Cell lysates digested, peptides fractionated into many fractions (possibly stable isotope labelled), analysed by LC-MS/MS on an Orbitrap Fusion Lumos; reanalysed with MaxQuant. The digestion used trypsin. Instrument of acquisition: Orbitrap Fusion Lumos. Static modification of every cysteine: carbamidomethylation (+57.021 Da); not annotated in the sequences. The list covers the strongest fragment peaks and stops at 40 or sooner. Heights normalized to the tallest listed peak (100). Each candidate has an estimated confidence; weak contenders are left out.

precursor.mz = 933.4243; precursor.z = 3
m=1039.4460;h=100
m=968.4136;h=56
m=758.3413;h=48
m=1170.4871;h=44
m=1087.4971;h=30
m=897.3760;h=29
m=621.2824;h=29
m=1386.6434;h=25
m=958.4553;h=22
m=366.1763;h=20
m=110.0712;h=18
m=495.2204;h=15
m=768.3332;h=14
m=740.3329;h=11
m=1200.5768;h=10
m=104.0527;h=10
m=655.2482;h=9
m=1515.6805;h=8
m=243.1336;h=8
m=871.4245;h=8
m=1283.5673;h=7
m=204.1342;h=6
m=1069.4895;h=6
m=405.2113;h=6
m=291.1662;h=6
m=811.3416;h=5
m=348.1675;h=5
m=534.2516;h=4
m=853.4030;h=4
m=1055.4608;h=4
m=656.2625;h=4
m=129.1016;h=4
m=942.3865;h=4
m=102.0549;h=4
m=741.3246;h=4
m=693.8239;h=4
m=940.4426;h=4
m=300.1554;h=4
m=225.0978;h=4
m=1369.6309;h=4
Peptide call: DLHECLEAAMIEGEIESLHSENSGK
Posterior probability: 99%
Not ruled out: none
Calculated monoisotopic mass: 2797.2535 Da; Explained intensity: 96%; Bond coverage: 20 of 24; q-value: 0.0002; Stretches of unproven order: D1-H3, G13-E14, G24-K25
Peak assignments: imm E = 102.05, imm M = 104.05, imm H = 110.07, y_1-H2O = 129.10, y_2 = 204.13, int HS = 225.10, int LE = 243.13, y_3 = 291.17, int IEG = 300.16, b_3-H2O = 348.17, b_3 = 366.18, y_4 = 405.21, b_4 = 495.22, y_5 = 534.25, y_6 = 621.28, b_5 = 655.25, y_13²⁺ = 693.82, y_7-H2O = 740.33, y_7 = 758.34, b_6 = 768.33, y_8-H2O = 853.40, y_8 = 871.42, b_7 = 897.38, y_9-H2O = 940.44, y_9 = 958.46, b_8 = 968.41, b_9 = 1039.45, y_10-H2O = 1069.49, y_10 = 1087.50, b_10 = 1170.49, y_11 = 1200.58, b_11 = 1283.57, y_13-NH3 = 1369.63, y_13 = 1386.64, y_14 = 1515.68